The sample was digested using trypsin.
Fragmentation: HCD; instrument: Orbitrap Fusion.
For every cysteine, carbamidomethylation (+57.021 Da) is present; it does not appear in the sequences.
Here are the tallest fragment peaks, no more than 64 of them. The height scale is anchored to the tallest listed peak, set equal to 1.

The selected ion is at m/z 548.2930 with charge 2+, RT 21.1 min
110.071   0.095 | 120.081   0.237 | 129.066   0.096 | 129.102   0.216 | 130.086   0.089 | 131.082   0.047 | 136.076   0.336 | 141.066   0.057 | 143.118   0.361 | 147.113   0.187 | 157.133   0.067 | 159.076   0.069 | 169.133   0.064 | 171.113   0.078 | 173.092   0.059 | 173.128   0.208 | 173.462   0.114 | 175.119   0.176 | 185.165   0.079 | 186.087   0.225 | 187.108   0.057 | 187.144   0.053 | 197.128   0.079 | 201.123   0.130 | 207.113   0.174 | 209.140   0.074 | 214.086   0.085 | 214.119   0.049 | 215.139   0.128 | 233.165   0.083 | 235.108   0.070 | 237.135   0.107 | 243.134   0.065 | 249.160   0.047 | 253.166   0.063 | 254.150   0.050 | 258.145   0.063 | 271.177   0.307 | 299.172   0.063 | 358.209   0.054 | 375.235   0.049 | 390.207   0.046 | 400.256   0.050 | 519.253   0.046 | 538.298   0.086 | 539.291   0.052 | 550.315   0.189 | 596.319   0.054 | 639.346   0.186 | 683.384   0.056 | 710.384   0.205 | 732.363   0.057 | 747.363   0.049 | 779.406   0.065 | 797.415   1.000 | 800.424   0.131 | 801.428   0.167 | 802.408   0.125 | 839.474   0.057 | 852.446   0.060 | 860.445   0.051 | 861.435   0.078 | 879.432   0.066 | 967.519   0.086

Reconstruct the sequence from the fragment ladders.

The precursor at m/z 548.2930, charge 2+, has a neutral mass of 1094.571 Da.

Take water plus a proton (19.018) as the start and read the y series from the C-terminus:
y1 175.119: +156.101 = R
y3 375.235: +200.116 = possibly L/I + S, or T + V (order not shown)
y4 538.298: +163.063 = Y
y5 639.346: +101.048 = T
y6 710.384: +71.038 = A
y7 797.415: +87.031 = S
y9 967.519: +170.104 = possibly A + V, or G + L/I (order not shown)
End of the y ladder to MH+: 128.06 = possibly Q, or A + G (order not shown)

b series | from N-terminus | start H+ (1.007):
b? 129.066: +128.059 = possibly Q, or A + G (order not shown)
b? 186.087: +57.021 = G
b? 299.172: +113.085 = L/I

Sequence with mass gaps: [gap 128.059]GLSATY[gap 200.116]R. L is written for L/I.

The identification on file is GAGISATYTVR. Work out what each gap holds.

128.059 Da is GA, whose residues add up to 128.059.
200.116 Da is TV, whose residues add up to 200.116.
Peptide mass: 1094.572 Da (calculated).

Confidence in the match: very high
Peak annotations: y1 at 175.12, y3 at 375.24, y4 at 538.30, y5 at 639.35, y6 at 710.38, y7 at 797.42, y9 at 967.52, b2 at 129.07, b3 at 186.09, b4 at 299.17, y3-NH3 at 358.21, y7-H2O at 779.41, y7-H2O 2+ at 390.21, a4 at 271.18, p-H2O 2+ at 539.29, int(GIS) at 258.15, Imm-Y at 136.08